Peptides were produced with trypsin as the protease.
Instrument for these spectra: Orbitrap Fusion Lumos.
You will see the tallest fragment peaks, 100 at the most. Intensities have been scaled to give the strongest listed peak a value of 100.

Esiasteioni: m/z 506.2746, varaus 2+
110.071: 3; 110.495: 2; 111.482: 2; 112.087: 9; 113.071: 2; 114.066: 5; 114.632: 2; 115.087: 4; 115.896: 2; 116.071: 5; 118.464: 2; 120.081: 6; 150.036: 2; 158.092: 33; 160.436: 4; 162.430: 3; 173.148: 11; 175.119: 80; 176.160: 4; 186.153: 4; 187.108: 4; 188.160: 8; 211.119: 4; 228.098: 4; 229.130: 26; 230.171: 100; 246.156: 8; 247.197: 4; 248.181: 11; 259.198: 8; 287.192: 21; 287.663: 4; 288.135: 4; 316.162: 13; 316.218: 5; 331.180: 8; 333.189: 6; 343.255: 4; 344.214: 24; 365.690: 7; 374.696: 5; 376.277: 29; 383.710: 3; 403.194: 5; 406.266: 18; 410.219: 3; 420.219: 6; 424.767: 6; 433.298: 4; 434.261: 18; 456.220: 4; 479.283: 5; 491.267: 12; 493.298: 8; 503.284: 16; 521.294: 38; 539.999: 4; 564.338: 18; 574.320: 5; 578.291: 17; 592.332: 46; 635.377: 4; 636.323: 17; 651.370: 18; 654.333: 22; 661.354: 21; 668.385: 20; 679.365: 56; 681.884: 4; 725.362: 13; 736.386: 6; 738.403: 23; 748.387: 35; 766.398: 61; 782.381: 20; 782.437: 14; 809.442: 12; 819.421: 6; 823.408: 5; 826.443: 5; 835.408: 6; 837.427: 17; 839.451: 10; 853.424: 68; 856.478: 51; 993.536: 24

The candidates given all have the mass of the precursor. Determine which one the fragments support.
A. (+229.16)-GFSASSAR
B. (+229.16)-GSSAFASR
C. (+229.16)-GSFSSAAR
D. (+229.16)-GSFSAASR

Answer: A, (+229.16)-GFSASSAR. A count of matched b and y ions gives 13 for A, 6 for B, 7 for C and 7 for D.

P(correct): 0.99
Labelled peaks: 112.09 = R-NH3 immonium; 120.08 = F immonium; 158.09 = y1-NH3; 175.12 = y1; 229.13 = y2-NH3; 230.17 = cleaved tag; 246.16 = y2; 259.20 = a1; 287.19 = b1; 316.16 = y3-NH3; 333.19 = y3; 403.19 = y4-NH3; 406.27 = a2; 420.22 = y4; 434.26 = b2; 493.30 = a3; 503.28 = b3-H2O; 521.29 = b3; 564.34 = a4; 574.32 = b4-H2O; 578.29 = y6; 592.33 = b4; 651.37 = a5; 661.35 = b5-H2O; 679.37 = b5; 725.36 = y7; 738.40 = a6; 748.39 = b6-H2O; 766.40 = b6; 809.44 = a7; 819.42 = b7-H2O; 837.43 = b7